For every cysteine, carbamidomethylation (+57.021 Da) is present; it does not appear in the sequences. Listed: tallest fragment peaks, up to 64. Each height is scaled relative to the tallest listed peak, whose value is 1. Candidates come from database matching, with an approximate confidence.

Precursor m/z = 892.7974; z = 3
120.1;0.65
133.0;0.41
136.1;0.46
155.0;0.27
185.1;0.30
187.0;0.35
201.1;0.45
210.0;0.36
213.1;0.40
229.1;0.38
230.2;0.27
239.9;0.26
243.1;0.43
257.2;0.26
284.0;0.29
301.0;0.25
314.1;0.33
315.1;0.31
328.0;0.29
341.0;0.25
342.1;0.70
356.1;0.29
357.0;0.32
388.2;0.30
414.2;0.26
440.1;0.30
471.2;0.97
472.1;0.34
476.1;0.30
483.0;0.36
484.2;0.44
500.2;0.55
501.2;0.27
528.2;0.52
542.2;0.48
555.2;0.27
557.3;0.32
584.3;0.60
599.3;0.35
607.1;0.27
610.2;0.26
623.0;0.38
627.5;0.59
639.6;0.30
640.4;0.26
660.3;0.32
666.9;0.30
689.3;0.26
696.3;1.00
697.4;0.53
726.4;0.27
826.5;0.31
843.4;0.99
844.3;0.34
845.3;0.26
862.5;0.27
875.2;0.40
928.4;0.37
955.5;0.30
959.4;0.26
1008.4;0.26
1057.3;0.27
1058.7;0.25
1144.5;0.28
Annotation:
y6 696.3
y7 843.4
b4 471.2
b3 342.1
immonium F 120.1
b5 584.3
a2 201.1
y4 484.2
b2 229.1
y5 599.3
b4 13C 472.1
y7 13C 844.3
y3(2+) 185.1
y10 1144.5
y1 155.0
a7 726.4
Assignment: DLIELIGTTTNTFLSTIFPDDVDK(+8)
Chance of being right: 0.99
Modifications: a heavy SILAC label on K24
Calculated monoisotopic mass: 2675.3673 Da
Error: +1.1 ppm
Intensity explained: 34%
Cleavages seen: 11 of 23
Source protein: Myosin-3 (MYO3, P36006)
Taxon: Saccharomyces cerevisiae
Neutral mass: 2675.370 Da

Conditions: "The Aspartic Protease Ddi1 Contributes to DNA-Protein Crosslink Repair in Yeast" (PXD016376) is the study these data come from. Species of origin: Saccharomyces cerevisiae. Sample details: material: chromatin fraction. The digest was prepared with trypsin. The instrument in this experiment was Orbitrap Fusion; ions were fragmented by HCD. The fragment scans are low resolution (about ±0.5 m/z).